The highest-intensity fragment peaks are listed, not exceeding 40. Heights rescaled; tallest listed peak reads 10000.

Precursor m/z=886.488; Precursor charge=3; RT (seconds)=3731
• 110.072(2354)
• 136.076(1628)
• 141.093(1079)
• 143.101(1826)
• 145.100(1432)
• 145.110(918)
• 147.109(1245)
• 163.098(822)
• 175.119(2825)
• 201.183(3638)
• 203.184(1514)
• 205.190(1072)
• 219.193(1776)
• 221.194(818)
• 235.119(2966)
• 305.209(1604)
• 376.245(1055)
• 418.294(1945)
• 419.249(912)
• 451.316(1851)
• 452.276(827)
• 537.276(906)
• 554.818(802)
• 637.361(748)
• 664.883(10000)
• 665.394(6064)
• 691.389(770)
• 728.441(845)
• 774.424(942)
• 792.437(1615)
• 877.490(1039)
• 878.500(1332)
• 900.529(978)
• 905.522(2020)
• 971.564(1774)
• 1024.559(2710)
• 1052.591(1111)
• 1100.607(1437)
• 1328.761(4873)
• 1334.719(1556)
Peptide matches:
1. (itraq8)-ISGETIFVTAPHEATAGIIGVNR | 99%
Molecular formula: C111[13C]7H193N32[15N]O36
Monoisotopic mass: 2656.4491 Da
Matched intensity: 27%
Bond coverage: 11 of 22
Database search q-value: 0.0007
From protein: Clathrin heavy chain 1 (CLTC, Q00610)
Order not shown by the fragments: S2-E4, V8-A10, P11-H12, T15-A16, G17-N22
Ions assigned:
110.072 imm H
175.119 y1
418.294 b1
691.389 b4
728.441 y7
774.424 b5-H2O
792.437 b5
900.529 y9
905.522 b6
971.564 y10
1052.591 b7
1100.607 y11
1334.719 y13

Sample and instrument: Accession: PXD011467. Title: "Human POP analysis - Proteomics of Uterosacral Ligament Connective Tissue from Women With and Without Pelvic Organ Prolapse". The sample derives from Homo sapiens. The sample: material: uterosacral ligament connective tissue. Digestion of the proteins employed trypsin. Instrument | Q Exactive.